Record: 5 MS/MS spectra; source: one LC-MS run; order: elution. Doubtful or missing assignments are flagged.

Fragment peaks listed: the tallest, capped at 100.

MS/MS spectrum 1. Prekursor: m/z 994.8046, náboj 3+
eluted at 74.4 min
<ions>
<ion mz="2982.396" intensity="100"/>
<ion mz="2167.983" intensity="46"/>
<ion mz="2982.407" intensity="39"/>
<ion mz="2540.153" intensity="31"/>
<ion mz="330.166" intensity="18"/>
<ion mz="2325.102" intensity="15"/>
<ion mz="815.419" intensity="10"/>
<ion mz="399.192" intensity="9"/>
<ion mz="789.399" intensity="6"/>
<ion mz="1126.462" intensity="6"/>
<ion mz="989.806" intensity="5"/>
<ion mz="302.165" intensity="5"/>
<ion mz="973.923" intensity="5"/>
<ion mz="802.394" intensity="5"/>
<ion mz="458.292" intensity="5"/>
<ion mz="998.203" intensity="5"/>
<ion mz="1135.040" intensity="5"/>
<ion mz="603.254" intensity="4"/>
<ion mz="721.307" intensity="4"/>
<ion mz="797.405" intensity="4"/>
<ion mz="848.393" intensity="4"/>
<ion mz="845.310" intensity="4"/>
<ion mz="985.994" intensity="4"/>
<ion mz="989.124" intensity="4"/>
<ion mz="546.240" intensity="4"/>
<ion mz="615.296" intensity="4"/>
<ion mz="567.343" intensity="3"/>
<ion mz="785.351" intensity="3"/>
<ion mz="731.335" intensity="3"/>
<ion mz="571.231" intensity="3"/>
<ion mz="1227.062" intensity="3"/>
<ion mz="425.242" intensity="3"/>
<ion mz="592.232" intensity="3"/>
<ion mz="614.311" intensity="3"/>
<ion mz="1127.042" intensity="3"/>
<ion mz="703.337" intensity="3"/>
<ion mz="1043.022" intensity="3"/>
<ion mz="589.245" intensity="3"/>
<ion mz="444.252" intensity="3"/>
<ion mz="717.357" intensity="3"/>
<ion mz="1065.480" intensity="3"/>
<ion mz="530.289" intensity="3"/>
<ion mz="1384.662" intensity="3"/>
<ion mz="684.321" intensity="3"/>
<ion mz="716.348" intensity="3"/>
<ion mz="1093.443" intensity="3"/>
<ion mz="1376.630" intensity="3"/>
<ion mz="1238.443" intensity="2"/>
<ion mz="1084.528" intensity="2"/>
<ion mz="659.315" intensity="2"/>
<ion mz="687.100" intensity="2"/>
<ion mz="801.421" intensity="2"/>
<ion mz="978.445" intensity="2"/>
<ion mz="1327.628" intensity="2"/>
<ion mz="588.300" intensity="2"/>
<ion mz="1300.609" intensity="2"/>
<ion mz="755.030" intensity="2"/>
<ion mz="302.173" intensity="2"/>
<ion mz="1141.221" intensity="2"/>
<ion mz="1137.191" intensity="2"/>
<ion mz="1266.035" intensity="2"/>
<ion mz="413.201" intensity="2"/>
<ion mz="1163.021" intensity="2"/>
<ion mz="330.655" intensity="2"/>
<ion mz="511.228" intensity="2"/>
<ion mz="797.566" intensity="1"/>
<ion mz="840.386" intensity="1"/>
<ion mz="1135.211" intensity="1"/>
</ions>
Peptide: TDLISEGVPVIHYGEMYTHYGTWADK
Assignment confidence: 90%
Other candidates: none found
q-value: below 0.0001
Residues the ladder does not order: T1-L3, P9-H19, Y20-K26
Marked peaks: 2982.396 -> parent, 2167.983 -> y18, 2540.153 -> y22, 330.166 -> b3, 815.419 -> b8, 797.405 -> b8-18, 989.124 -> parent-17^3, 1227.062 -> y21^2, 425.242 -> b4-18, 530.289 -> b5, 716.348 -> b7, 659.315 -> b6, 302.173 -> a3, 330.655 -> y6-17^2, 840.386 -> y7

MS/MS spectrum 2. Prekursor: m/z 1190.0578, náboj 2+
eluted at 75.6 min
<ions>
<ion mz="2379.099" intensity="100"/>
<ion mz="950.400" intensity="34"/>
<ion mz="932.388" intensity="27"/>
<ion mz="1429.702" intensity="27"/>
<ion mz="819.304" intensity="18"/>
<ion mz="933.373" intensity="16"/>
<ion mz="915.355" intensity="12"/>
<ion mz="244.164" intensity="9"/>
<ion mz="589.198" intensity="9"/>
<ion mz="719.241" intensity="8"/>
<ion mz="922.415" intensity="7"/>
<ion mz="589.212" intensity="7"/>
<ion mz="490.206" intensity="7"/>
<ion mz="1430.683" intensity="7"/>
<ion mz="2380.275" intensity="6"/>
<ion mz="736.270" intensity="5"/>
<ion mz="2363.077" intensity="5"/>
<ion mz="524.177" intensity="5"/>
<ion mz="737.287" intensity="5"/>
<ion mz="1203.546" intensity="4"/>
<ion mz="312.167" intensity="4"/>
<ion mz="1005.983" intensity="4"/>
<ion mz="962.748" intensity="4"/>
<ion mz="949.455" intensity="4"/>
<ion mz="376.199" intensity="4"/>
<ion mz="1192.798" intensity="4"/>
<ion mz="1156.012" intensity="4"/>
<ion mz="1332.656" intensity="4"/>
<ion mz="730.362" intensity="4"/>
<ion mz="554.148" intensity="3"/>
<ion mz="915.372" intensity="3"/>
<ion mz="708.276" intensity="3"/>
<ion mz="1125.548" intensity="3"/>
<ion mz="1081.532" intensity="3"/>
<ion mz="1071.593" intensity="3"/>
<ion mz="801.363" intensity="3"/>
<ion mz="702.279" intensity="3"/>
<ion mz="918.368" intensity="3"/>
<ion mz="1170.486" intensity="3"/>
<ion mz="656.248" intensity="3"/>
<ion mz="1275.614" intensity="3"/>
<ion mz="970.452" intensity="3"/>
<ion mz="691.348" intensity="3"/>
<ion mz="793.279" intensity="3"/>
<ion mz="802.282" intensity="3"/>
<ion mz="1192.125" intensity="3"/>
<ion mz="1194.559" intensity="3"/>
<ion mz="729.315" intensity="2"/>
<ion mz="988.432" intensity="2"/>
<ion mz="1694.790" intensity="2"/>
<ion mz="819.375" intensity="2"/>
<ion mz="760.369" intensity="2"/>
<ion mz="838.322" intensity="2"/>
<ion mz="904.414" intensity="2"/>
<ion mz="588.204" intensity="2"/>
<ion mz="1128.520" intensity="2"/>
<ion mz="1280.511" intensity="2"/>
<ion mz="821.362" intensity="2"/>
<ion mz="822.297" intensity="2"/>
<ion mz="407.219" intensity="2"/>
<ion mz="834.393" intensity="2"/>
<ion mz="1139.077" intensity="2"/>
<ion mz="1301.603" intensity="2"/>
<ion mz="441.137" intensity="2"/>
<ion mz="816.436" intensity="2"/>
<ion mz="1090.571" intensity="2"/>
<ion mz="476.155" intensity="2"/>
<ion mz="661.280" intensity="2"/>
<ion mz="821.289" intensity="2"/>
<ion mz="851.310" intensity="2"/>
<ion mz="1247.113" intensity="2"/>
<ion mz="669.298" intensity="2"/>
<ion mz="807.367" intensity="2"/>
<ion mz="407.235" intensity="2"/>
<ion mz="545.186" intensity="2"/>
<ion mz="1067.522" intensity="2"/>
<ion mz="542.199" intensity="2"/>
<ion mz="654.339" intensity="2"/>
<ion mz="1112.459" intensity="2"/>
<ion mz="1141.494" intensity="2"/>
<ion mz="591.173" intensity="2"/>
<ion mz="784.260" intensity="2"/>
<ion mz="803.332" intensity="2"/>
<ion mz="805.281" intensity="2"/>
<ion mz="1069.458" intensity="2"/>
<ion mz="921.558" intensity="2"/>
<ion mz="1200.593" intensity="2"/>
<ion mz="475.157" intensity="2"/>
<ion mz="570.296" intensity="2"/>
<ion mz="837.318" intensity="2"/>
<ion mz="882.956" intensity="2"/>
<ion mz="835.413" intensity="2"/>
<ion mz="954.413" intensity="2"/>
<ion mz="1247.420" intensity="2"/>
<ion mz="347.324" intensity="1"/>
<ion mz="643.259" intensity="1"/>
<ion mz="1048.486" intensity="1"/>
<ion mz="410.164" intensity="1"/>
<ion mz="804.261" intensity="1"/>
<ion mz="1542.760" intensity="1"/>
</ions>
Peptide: MDNNNFTIPGVDINYTYYPK
Assignment confidence: 99%
Other candidates: none found
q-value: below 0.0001
Residues the ladder does not order: M1-N4, D12-N14, Y15-T16, P19-K20
Marked peaks: 2379.099 -> parent, 950.400 -> b8, 932.388 -> b8-18, 1429.702 -> y12, 819.304 -> b7-18, 933.373 -> b8-17, 244.164 -> y2, 589.198 -> b5, 719.241 -> b6-17, 490.206 -> int NNNF, 736.270 -> b6, 1203.546 -> b11, 1332.656 -> y11, 708.276 -> a6, 1275.614 -> y10, 834.393 -> y6, 407.235 -> y3, 475.157 -> b4, 570.296 -> y4, 837.318 -> b7, 1542.760 -> y13

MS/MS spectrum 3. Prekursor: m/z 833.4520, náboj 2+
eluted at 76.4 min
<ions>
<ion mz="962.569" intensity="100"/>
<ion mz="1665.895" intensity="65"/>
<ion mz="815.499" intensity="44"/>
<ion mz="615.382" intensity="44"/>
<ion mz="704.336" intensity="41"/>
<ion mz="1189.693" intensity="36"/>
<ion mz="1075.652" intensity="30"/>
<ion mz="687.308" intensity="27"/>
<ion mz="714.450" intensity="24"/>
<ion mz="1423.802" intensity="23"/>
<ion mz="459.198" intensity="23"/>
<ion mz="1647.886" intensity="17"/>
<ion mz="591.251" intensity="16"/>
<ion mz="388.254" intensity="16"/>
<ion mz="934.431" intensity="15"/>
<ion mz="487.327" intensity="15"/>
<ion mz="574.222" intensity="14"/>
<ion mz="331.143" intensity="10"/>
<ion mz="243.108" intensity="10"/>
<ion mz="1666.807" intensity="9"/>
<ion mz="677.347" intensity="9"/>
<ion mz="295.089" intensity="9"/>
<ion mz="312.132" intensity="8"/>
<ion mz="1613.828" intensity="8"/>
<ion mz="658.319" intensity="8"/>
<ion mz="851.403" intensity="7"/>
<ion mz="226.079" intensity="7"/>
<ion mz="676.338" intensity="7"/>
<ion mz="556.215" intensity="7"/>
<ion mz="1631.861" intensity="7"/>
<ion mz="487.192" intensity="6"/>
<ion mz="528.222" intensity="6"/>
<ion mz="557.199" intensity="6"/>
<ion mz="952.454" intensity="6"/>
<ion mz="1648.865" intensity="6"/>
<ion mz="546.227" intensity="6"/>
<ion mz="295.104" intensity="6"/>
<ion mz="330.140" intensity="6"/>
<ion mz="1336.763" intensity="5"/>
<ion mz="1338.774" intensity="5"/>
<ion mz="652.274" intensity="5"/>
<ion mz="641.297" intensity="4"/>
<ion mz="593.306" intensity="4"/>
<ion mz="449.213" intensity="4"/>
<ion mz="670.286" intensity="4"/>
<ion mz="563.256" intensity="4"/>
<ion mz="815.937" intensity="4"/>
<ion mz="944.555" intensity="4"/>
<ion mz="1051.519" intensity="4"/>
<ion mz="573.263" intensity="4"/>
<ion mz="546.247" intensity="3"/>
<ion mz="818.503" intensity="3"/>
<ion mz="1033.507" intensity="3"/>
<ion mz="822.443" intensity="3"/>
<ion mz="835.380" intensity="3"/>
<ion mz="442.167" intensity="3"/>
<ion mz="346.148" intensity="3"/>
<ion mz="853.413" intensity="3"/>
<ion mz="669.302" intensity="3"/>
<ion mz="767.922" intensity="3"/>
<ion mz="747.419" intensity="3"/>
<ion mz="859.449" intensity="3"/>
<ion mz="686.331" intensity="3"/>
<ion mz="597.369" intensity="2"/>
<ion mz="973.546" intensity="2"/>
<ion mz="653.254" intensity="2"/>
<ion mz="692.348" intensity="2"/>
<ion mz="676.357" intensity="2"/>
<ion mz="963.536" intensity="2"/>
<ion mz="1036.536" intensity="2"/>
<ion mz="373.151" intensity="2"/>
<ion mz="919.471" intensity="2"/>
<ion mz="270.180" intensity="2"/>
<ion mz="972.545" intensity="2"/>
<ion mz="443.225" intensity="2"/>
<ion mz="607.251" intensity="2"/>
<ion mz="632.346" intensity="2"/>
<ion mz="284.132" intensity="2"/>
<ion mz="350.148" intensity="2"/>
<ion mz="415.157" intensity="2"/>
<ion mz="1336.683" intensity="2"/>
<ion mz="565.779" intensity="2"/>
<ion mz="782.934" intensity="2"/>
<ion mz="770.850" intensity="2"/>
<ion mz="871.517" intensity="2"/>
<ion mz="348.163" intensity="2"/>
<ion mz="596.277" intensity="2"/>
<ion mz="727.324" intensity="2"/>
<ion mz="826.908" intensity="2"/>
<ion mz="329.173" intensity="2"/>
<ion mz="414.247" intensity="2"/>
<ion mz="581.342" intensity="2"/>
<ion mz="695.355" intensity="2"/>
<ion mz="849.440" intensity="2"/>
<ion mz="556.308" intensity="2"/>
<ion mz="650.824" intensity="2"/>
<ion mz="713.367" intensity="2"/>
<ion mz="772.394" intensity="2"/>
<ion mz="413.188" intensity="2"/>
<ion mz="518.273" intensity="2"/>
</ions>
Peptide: NQSFNIFTVQVGLAK
Assignment confidence: 99%
Other candidates: none found
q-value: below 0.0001
Residues the ladder does not order: N1-Q2, G12-K15
Marked peaks: 962.569 -> y9, 1665.895 -> parent, 815.499 -> y8, 615.382 -> y6, 704.336 -> b6, 1189.693 -> y11, 1075.652 -> y10, 687.308 -> b6-17, 714.450 -> y7, 1423.802 -> y13, 459.198 -> b4-18, 591.251 -> b5, 388.254 -> y4, 934.431 -> b8-18, 487.327 -> y5, 574.222 -> b5-17, 243.108 -> b2, 312.132 -> b3-18, 851.403 -> b7, 226.079 -> b2-17, 676.338 -> a6, 952.454 -> b8, 330.140 -> b3, 1336.763 -> y12, 563.256 -> a5, 944.555 -> y9-18, 1051.519 -> b9, 1033.507 -> b9-18, 767.922 -> y14-17^2, 686.331 -> b6-18, 270.180 -> int VGL

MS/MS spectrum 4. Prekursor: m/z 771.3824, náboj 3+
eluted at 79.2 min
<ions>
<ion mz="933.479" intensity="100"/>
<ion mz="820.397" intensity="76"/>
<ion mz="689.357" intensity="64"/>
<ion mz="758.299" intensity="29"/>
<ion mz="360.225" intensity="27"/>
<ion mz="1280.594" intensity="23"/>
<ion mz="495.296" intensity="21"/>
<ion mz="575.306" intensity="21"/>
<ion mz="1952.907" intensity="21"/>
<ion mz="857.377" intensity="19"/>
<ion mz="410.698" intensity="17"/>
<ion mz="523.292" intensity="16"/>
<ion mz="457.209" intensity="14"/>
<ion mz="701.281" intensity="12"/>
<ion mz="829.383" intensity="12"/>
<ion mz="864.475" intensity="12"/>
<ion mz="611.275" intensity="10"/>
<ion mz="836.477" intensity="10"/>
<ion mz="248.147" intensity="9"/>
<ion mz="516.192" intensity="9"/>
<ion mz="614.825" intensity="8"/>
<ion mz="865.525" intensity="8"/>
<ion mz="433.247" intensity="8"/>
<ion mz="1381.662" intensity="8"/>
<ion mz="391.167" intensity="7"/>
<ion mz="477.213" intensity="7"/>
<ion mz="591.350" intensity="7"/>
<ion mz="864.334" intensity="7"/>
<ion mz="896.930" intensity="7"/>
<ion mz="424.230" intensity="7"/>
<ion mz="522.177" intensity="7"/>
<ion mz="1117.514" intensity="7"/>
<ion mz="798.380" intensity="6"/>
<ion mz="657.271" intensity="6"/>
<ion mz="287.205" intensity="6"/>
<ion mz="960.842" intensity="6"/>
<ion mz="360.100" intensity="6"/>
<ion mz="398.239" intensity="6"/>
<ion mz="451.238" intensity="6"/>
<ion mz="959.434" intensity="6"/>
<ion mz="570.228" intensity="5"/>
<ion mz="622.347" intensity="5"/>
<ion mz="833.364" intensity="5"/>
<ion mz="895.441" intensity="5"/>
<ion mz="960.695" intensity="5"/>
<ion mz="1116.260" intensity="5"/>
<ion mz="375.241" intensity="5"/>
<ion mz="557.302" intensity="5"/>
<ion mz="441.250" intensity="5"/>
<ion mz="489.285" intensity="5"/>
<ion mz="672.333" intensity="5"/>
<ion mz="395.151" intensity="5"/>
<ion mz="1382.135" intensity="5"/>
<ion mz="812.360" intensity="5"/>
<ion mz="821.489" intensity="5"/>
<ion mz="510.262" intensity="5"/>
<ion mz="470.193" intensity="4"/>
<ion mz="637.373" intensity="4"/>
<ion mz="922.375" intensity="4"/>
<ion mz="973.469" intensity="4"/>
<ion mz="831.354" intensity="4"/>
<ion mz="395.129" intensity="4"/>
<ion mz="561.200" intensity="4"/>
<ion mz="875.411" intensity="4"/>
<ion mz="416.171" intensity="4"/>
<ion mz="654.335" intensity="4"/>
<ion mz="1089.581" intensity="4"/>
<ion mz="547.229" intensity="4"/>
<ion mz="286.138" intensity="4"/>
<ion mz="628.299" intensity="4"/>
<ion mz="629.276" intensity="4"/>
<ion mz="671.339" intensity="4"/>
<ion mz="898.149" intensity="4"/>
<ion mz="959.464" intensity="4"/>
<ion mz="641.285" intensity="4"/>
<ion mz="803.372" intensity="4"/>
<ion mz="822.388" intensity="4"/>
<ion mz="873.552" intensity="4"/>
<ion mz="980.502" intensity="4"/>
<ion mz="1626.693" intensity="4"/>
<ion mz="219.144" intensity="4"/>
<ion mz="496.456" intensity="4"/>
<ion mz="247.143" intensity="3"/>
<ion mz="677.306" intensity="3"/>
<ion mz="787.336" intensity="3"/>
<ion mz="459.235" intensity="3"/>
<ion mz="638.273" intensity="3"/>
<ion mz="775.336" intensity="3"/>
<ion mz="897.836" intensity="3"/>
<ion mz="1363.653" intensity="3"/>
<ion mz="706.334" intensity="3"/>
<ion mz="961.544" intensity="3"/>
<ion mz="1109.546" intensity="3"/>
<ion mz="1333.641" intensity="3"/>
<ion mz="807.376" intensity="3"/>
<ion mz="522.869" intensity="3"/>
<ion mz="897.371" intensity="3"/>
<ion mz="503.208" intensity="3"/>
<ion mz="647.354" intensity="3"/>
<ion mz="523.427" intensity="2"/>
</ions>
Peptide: VFLYPMLDEDGVLMNSNNLK
Assignment confidence: 99%
Other candidates: none found
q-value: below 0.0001
Residues the ladder does not order: V1-F2, P5-L7, E9-D10, S16-K20
Marked peaks: 933.479 -> y8, 820.397 -> y7, 689.357 -> y6, 360.225 -> b3, 1280.594 -> b11, 495.296 -> a4, 575.306 -> y5, 1952.907 -> y17, 410.698 -> y7^2, 523.292 -> b4, 457.209 -> int PMLD, 701.281 -> int PMLDED, 864.475 -> b7, 836.477 -> a7, 895.441 -> y16^2, 557.302 -> y5-18, 672.333 -> y6-17, 1089.581 -> y10, 671.339 -> y6-18, 803.372 -> y7-17, 247.143 -> b2, 1333.641 -> y12

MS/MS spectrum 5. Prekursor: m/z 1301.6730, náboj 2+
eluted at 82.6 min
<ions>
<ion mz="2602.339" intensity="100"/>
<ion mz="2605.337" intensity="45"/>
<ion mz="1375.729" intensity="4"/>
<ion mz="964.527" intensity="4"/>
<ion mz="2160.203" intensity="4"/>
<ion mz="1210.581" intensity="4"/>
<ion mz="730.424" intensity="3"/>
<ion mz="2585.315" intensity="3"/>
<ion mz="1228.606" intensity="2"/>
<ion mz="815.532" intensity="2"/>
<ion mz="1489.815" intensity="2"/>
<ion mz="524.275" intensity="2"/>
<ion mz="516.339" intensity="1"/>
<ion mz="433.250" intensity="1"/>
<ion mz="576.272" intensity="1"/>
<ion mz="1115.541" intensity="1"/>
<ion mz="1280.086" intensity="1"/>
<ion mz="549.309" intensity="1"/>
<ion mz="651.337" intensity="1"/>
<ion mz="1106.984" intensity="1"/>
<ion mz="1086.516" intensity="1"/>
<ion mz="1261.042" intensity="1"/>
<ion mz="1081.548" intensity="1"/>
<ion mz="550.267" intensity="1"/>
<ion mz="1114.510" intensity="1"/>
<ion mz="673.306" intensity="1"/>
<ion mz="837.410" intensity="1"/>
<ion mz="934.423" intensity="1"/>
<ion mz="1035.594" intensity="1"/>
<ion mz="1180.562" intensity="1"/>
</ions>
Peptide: LLSDFNFNYLPSNISFNTNILR
Assignment confidence: 60%
Other candidates: none found
Marked peaks: 2602.339 -> parent, 1375.729 -> y12, 964.527 -> y8, 1210.581 -> b10-17, 730.424 -> y6, 1086.516 -> a9, 1114.510 -> b9, 673.306 -> b6-17, 837.410 -> b7, 934.423 -> b8-17

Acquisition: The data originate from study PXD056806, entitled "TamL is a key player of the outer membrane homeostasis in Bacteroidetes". The sample comes from Flavobacterium johnsoniae. Sample conditions: medium: CYE medium. Digestion protease: trypsin. The instrument used was timsTOF Pro.